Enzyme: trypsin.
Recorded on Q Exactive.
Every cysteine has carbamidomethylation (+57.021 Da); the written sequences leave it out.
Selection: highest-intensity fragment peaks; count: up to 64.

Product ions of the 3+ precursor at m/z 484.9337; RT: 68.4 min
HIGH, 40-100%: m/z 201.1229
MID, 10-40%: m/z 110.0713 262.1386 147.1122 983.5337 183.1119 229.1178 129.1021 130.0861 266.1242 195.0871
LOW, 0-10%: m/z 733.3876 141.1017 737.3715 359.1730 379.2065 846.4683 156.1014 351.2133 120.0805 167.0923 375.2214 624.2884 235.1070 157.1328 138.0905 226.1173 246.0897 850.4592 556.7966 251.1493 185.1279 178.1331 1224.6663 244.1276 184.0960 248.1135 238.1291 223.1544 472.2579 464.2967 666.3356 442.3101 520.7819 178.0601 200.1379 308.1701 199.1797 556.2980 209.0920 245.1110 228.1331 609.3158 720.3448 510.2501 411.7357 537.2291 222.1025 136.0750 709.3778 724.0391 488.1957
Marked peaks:
- y(1), 147.11
- y(2), 262.14
- y(3), 375.22
- y(6), 733.39
- y(7), 846.47
- y(8), 983.53
- y(9) 2+, 520.78
- y(10) 2+, 556.30
- y(11), 1224.67
- b(2), 229.12
- y(1)-H2O, 129.10
- y(1)-NH3, 130.09
- y(2)-H2O, 244.13
- y(2)-NH3, 245.11
- a(2), 201.12
- int LA-CO, 157.13
- int GH-CO, 167.09
- int LA, 185.13
- int GH, 195.09
- int NL-CO, 200.14
- int HL-CO, 223.15
- int NL, 228.13
- int MN, 246.09
- int HL, 251.15
- int AGH, 266.12
- int GHL, 308.17
- int LMN, 359.17
- int LAGH, 379.21
- int LMNL, 472.26
- imm H, 110.07
Top hit: DLLAGHLMNLIDK 0.99
PTMs: none
Monoisotopic mass: 1451.7806 Da
Precursor neutral mass: 1451.779 Da
Residues the ladder does not order: D1-L2, M8-L10